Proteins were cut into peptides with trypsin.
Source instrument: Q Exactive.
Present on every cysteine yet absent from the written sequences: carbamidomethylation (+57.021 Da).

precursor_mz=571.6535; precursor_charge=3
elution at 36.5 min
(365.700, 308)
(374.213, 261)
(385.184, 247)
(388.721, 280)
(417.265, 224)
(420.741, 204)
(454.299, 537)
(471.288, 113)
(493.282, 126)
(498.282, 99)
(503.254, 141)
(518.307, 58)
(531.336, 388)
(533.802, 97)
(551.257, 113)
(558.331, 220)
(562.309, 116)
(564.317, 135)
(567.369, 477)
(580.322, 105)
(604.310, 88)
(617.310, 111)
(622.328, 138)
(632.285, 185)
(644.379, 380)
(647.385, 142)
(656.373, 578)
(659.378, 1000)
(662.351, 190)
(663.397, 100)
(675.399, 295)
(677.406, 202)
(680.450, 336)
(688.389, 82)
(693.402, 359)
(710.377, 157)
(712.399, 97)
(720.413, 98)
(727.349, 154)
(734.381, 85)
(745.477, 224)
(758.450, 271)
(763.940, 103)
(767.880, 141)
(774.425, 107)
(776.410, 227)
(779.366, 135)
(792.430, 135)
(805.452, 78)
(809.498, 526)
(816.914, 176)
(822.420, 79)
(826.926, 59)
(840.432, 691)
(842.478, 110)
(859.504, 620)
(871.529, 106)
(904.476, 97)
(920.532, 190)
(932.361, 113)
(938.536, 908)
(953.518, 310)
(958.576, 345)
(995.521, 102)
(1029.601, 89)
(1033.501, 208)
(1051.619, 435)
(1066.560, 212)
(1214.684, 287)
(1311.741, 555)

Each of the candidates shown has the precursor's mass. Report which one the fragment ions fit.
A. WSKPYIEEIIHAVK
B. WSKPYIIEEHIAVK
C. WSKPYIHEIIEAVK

Option: A; peptide: WSKPYIEEIIHAVK. Tally of matched b and y ions: 12 for A, 9 for B and 8 for C.

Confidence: near certain, 99%
Assignments: 938.536 y8, 656.373 y11++, 1311.741 y11, 809.498 y7, 567.369 y5, 1051.619 y9, 680.450 y6, 1214.684 y10, 385.184 b3-NH3, 1033.501 b8, 920.532 y8-H2O, 503.254 internal PYIE, 493.282 internal EIIH, 763.940 y13++, 720.413 y12++, 904.476 b7, 734.381 b12++